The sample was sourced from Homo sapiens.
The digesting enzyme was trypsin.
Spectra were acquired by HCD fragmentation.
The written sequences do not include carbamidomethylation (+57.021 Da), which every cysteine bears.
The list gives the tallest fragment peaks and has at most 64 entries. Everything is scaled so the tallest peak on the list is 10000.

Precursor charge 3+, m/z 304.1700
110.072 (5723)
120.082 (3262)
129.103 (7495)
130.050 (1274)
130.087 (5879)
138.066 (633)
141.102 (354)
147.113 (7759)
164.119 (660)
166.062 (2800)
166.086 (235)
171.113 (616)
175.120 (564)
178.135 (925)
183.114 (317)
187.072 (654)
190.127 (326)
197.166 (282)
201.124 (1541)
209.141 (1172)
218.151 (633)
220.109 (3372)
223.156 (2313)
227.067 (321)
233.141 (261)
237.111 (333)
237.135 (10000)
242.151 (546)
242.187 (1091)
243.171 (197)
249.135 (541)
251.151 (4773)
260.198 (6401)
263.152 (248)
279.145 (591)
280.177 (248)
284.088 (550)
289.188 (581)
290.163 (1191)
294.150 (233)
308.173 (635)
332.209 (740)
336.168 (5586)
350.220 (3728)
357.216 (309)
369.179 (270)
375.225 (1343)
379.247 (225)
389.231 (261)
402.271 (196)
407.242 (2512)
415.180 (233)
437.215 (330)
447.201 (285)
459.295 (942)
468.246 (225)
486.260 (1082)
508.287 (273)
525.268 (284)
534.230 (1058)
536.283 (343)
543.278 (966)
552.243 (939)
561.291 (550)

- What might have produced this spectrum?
  1) VHLGEDLK	highly likely

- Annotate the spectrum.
  y1 +K at 147.113, y2 +L at 260.198, y3 +D at 375.225, y5 +GE at 561.291, b2 +VH at 237.135, b3 +L at 350.220, b4 +G at 407.242, b5 +E at 536.283, y1-H2O at 129.103, y1-NH3 at 130.087, y2-H2O at 242.187, y2-NH3 at 243.171, y3-H2O at 357.216, y4-H2O at 486.260, y5-H2O at 543.278, b3-H2O at 332.209, b4-H2O at 389.231, a2 at 209.141, a4 at 379.247, a5 at 508.287, internal-LG at 171.113, internal-GE at 187.072, internal-HL-CO at 223.156, internal-HL at 251.151, internal-HLG at 308.173, internal-HLGE at 437.215, imm. H at 110.072

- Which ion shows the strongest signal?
  m/z 237.135: b2, the first 2 residues (VH), charge 1+.

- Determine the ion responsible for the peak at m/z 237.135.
  The ion observed at m/z 237.135 is b2. It represents the first 2 residues (VH), charge 1+.

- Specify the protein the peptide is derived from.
  Mitochondrial ubiquitin ligase activator of NFKB 1 (MUL1, Q969V5), residues 45 to 52.